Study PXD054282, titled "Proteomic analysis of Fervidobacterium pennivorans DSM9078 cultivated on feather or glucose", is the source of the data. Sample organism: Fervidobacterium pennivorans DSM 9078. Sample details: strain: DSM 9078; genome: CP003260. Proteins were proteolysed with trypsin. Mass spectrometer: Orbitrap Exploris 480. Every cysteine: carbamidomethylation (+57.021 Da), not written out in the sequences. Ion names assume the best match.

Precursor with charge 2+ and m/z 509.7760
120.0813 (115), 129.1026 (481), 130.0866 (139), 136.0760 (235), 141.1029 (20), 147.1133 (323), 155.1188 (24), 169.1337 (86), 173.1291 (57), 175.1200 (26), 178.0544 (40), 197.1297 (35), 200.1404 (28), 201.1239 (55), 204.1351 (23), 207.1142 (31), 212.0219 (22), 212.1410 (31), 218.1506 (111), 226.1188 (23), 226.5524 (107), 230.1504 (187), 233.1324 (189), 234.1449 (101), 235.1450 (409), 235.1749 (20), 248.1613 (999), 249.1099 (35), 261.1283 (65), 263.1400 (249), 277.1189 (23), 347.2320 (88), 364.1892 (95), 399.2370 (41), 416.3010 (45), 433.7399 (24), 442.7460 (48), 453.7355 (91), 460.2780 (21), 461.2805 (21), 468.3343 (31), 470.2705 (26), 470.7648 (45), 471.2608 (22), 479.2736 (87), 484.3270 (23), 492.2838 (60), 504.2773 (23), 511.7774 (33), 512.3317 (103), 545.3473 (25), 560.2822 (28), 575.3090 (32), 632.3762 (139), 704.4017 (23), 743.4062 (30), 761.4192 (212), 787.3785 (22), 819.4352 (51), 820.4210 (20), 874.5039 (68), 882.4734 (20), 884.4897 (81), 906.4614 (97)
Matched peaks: y1-H2O+ (129.1026), y1-NH3+ (130.0866), y1+ (147.1133), a2+ (173.1291), y2-H2O+ (200.1404), b2+ (201.1239), y2+ (218.1506), y4+ (460.2780), y5+ (575.3090)
ID: LSDKDIEAK
How sure: good, 90%
PTMs: none
Mass error: +3.1 ppm
Bond coverage: 5 of 8
Organism: Fervidobacterium pennivorans
Precursor neutral mass: 1017.537 Da
Order taken from the database: L1-S2, D3-K4, I6-E7